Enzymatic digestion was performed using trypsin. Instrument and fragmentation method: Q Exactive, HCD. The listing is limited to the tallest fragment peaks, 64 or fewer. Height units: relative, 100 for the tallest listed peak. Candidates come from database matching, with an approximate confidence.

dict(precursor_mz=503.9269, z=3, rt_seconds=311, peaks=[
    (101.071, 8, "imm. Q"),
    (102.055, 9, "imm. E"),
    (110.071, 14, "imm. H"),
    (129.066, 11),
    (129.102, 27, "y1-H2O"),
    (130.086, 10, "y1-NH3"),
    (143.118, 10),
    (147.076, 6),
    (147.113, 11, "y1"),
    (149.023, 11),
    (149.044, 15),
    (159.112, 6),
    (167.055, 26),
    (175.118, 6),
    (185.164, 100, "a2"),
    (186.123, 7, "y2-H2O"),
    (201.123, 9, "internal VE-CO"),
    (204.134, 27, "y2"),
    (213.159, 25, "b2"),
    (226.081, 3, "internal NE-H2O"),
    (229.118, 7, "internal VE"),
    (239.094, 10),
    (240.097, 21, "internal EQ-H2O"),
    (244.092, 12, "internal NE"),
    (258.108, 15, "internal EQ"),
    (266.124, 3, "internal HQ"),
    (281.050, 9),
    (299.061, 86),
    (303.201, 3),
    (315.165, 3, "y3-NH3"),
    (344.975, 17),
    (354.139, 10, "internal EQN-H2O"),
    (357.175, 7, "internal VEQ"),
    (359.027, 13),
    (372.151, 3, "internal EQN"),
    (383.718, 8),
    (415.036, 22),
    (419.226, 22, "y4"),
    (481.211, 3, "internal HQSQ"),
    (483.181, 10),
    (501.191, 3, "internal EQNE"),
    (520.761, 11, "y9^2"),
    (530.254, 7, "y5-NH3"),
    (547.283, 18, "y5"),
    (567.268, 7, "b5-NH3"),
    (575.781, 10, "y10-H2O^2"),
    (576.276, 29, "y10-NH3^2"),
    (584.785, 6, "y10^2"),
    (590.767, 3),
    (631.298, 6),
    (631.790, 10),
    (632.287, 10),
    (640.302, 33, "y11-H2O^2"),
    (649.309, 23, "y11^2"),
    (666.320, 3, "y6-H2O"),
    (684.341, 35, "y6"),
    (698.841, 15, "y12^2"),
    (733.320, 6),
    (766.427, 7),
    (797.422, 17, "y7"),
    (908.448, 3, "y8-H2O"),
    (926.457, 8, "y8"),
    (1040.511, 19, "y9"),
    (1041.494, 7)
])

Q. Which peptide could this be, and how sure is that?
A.
1. IVEQNEIHQSQGK, almost certain

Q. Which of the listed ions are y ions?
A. y1, y2, y4, y5, y6, y7, y8, y9, y10, y11 and y12.

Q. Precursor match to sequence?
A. The theoretical m/z is 503.9267, which gives an error of +0.4 ppm.

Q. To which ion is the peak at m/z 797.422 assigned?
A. The peak at m/z 797.422 comes from y7, that is, the last 7 residues (IHQSQGK), charge 1+.

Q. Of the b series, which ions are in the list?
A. b2.